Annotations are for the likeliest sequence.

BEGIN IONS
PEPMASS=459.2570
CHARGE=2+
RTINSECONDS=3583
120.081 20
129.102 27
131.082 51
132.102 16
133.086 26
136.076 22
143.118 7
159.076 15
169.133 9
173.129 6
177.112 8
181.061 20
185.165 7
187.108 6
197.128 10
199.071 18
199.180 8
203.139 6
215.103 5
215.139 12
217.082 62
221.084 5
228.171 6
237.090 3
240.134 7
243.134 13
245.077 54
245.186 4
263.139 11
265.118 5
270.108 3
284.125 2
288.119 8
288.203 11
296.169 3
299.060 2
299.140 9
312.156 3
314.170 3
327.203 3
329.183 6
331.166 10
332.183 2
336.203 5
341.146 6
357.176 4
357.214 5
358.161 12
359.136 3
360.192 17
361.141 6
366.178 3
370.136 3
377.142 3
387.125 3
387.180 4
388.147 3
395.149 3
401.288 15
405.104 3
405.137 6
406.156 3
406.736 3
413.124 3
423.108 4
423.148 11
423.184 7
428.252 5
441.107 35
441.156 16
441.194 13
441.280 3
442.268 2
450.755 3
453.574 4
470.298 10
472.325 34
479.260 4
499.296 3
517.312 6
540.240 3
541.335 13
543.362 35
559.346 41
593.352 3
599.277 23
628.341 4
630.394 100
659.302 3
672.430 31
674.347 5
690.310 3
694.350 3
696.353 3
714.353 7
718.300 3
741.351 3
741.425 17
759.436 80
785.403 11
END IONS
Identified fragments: 131.082 = a2; 132.102 = y1; 159.076 = b2; 270.108 = b3-18; 288.119 = b3; 288.203 = y2; 401.288 = y3; 406.736 = y8-18^2; 472.325 = y4; 543.362 = y5; 630.394 = y6; 741.425 = y7-18; 759.436 = y7
Peptide call: SAESAALRL
Assignment confidence: very strong, 99%
PTMs: none
Chemical formula: C38H68N12O14
Monoisotopic mass: 916.4978 Da
Mass error: +1.8 ppm
Matched intensity: 33%
Bond coverage: 7 of 8
Species: Homo sapiens
Measured neutral mass: 916.499 Da
Order taken from the database: S1-A2

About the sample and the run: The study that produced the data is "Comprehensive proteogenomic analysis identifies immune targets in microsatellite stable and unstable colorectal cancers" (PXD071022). Organism: Homo sapiens. No protease step here; the peptides were measured undigested. For these measurements the instrument was Orbitrap Ascend.